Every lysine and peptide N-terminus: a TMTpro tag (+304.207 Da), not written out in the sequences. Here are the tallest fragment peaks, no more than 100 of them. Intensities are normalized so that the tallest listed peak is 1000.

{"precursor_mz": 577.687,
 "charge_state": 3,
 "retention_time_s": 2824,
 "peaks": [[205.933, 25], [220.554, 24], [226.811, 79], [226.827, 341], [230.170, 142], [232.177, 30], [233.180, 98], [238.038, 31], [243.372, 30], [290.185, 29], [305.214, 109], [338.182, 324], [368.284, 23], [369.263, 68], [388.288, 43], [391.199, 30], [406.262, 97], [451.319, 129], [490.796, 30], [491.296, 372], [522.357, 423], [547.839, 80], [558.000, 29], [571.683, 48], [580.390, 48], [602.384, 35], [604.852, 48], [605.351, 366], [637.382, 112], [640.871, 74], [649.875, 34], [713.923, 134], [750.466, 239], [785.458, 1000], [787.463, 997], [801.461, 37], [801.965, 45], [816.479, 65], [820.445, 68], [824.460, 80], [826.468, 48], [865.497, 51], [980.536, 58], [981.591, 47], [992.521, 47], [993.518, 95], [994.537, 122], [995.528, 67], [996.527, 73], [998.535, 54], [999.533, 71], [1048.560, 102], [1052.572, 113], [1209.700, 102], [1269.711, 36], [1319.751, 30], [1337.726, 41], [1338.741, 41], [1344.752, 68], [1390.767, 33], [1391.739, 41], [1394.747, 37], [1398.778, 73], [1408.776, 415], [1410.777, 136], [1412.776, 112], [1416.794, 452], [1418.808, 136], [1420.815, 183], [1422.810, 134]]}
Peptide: KEDLDAK
Match confidence: 0.99
Modified residues: only the fixed ones; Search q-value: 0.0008; Measured neutral mass: 1730.039 Da
Ions assigned: 305.21 -> whole tag; 369.26 -> b1++; 451.32 -> y1; 491.30 -> b3++; 522.36 -> y2; 547.84 -> b4++; 571.68 -> parent-H2O+++; 605.35 -> b5++; 637.38 -> y3; 640.87 -> b6++; 750.47 -> y4; 865.50 -> y5; 981.59 -> b3; 994.54 -> y6; 1209.70 -> b5

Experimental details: The sample was sourced from Bdellovibrio bacteriovorus HD100. Recorded for this sample: strain: HD100 and K-12 MG1655; material: cell pellet; genotype: wild type; medium: Ca/HEPES buffer. Proteins were subjected to digestion with trypsin. Acquisition was done on Orbitrap Fusion Lumos.